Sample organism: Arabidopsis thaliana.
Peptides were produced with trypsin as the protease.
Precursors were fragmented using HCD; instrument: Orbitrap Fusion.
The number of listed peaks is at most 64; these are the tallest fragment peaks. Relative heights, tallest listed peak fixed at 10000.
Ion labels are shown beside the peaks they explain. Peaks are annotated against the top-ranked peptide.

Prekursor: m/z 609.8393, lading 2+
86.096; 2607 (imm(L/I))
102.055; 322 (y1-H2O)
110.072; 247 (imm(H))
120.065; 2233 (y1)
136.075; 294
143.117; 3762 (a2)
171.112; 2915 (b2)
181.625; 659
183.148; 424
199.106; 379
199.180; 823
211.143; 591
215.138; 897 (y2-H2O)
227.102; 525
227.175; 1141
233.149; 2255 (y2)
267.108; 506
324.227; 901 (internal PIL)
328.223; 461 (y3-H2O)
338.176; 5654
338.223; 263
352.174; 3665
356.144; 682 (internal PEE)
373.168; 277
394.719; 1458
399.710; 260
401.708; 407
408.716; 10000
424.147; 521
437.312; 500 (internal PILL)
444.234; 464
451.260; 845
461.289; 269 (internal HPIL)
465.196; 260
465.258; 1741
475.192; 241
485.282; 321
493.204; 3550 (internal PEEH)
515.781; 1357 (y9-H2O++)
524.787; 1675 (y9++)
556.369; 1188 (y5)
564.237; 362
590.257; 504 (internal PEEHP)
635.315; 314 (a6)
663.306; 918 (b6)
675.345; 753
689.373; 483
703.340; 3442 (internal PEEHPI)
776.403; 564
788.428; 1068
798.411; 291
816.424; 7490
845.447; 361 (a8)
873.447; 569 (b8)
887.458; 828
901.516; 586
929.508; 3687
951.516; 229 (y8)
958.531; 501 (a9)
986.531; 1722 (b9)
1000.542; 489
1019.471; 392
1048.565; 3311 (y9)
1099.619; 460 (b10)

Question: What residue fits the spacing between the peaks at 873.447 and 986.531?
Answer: gap=113.084; residue=leucine or isoleucine (L/I); residue mass=113.084

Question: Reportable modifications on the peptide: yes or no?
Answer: No, nothing to report.

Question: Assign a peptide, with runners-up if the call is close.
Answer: {"VAPEEHPILLT": "99%"}

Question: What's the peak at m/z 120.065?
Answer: The ion observed at m/z 120.065 is y1. It represents the last residue (T), charge 1+.

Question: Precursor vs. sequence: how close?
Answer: The mass error is -1.3 ppm, as the calculated m/z is 609.8401.

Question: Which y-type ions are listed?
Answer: y1, y2, y5, y8 and y9.

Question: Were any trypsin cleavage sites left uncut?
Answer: No.